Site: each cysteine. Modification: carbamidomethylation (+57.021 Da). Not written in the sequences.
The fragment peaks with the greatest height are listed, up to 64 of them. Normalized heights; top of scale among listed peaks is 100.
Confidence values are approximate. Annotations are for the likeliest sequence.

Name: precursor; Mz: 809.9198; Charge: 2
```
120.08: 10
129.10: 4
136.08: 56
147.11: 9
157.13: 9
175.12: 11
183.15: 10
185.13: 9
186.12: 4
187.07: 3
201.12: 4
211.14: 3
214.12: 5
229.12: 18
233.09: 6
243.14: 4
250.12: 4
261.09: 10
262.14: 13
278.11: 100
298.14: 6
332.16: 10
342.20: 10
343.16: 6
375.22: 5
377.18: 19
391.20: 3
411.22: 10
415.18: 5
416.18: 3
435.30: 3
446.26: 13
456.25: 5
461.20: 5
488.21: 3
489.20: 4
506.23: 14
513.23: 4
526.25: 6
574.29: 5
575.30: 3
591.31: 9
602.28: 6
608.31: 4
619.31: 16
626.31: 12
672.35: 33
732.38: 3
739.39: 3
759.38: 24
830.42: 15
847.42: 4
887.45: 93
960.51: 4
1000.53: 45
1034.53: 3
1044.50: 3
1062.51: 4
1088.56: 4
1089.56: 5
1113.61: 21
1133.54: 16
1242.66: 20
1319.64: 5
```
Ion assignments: 147.11 -> y1 | 262.14 -> y2 | 375.22 -> y3 | 446.26 -> y4 | 575.30 -> y5 | 672.35 -> y6 | 759.38 -> y7 | 830.42 -> y8 | 887.45 -> y9 | 1000.53 -> y10 | 1113.61 -> y11 | 1242.66 -> y12 | 278.11 -> b2 | 377.18 -> b3 | 506.23 -> b4 | 619.31 -> b5 | 732.38 -> b6 | 129.10 -> y1-18 | 261.09 -> b2-17 | 488.21 -> b4-18 | 489.20 -> b4-17 | 602.28 -> b5-17 | 250.12 -> a2 | 591.31 -> a5 | 157.13 -> internal AI-28 | 185.13 -> internal AI | 186.12 -> internal NV-28 | 201.12 -> internal VE-28 | 214.12 -> internal NV | 229.12 -> internal VE | 243.14 -> internal EL | 298.14 -> internal PEA | 342.20 -> internal VEL | 343.16 -> internal NVE | 411.22 -> internal PEAI | 526.25 -> internal PEAID | 136.08 -> imm(Y)
Rank 1: YNVELIGASPEAIDK (99%)
Monoisotopic mass: 1617.8250 Da | Intensity explained: 81% | Cleavages seen: 13 of 14 | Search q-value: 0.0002 | Precursor neutral mass: 1617.825 Da | Residues the ladder does not order: Y1-N2

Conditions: The digestion used trypsin. Spectra were recorded on Q Exactive HF using HCD fragmentation.